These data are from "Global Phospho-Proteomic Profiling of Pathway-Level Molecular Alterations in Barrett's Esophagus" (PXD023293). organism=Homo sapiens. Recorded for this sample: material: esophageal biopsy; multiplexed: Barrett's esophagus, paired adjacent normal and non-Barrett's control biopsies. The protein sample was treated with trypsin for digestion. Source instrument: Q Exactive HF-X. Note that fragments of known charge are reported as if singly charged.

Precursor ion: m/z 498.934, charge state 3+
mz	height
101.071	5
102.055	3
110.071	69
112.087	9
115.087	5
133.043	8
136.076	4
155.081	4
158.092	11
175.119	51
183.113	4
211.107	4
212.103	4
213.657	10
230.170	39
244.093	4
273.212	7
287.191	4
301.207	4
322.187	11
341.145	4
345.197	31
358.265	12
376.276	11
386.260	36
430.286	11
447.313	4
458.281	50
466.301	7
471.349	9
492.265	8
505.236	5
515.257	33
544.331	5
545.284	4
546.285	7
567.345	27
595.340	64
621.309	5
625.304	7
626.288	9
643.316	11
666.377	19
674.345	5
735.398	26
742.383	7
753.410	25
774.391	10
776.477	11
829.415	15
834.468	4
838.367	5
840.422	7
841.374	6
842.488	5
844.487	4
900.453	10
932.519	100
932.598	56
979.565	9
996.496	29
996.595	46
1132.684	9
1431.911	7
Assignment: [TMT6plex]-DIHASVQPNER (confident, 99%)
Modifications: a TMT 6/10/11-plex tag on the N-terminus | Theoretical neutral mass: 1493.7789 Da | Bonds covered: 8 of 10 | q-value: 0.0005 | Source protein: Transcription regulator protein BACH1 (BACH1, O14867) | Residues: 248-258 | Taxon: Homo sapiens | Stretches of unproven order: P8-E10
Ions assigned:
m/z 101.07: imm. Q
m/z 102.06: imm. E
m/z 110.07: imm. H
m/z 112.09: imm. R-NH3
m/z 158.09: y1-NH3
m/z 175.12: y1
m/z 212.10: internal PN
m/z 230.17: cleaved tag
m/z 244.09: internal NE
m/z 322.19: internal IHA
m/z 341.15: internal PNE
m/z 345.20: b1
m/z 430.29: a2
m/z 458.28: b2
m/z 515.26: y4
m/z 567.35: a3
m/z 595.34: b3
m/z 625.30: y5-H2O
m/z 626.29: y5-NH3
m/z 643.32: y5
m/z 666.38: b4
m/z 735.40: b5-H2O
m/z 742.38: y6
m/z 753.41: b5
m/z 829.42: y7
m/z 834.47: b6-H2O
m/z 900.45: y8